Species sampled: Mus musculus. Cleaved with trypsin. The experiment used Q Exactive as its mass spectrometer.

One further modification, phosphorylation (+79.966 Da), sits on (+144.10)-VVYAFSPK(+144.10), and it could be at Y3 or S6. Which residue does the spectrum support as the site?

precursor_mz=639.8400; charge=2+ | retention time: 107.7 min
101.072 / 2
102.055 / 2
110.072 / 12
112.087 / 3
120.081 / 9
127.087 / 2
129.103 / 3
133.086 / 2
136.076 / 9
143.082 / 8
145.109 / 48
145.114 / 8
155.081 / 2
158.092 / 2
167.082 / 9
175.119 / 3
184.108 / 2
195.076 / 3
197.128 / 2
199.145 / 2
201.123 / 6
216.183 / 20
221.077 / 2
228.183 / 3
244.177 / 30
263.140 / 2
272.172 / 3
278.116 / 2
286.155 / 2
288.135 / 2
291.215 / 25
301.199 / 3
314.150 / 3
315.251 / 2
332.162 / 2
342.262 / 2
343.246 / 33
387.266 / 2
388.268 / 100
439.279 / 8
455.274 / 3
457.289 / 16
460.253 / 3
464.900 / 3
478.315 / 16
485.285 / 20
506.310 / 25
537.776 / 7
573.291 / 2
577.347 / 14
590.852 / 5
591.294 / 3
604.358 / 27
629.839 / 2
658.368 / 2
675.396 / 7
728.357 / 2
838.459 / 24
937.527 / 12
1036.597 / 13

The signal assigned to b3 at 506.310 and b4 at 577.347 is compatible with S6 and not with Y3. The site is S6, and the peptide is written (+144.10)-VVYAFS(+79.97)PK(+144.10).

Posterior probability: 99%
Ion assignments: {"388.268": "y2", "145.109": "whole tag", "343.246": "b2", "244.177": "b1", "604.358": "y4-H3PO4", "506.310": "b3", "291.215": "y1", "838.459": "y6-H3PO4", "216.183": "a1", "457.289": "y3-H3PO4", "478.315": "a3", "577.347": "b4", "937.527": "y7-H3PO4", "136.076": "Imm-Y", "120.081": "Imm-F", "675.396": "y5-H3PO4", "590.852": "precursor-H3PO4++", "263.140": "internal VY", "315.251": "a2"}